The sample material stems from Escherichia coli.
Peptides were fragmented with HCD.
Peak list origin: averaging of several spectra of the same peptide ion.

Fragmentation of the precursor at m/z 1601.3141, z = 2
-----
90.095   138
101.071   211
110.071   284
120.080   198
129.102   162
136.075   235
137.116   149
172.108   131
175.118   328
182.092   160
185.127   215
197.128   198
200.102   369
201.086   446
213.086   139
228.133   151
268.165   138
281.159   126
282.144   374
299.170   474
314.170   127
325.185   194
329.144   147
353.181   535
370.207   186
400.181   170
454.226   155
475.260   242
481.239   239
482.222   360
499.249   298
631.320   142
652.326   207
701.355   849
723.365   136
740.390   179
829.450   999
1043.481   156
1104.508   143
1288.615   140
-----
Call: QAVAEIGAVASGISGSGPTLFALC(+57.02)DKPETAQR 0.90
Calculated monoisotopic mass: 3200.6136 Da | Intensity explained: 76% | Cleavages seen: 11 of 31 | Protein: Homoserine kinase (thrB, P00547) | Location: 247-278
Fragment matches: 175.118 [y1], 475.260 [y4], 701.355 [y6], 829.450 [y7], 1104.508 [y9], 1288.615 [y11], 200.102 [b2], 299.170 [b3], 370.207 [b4], 499.249 [b5], 740.390 [b8], 182.092 [b2-H2O], 281.159 [b3-H2O], 282.144 [b3-NH3], 353.181 [b4-NH3], 481.239 [b5-H2O], 482.222 [b5-NH3], 652.326 [b7-NH3], 723.365 [b8-NH3], 101.071 [a1], 172.108 [a2], 185.127 [internal AL], 201.086 [internal AE], 228.133 [internal GAV], 314.170 [internal AEI], 120.080 [imm F]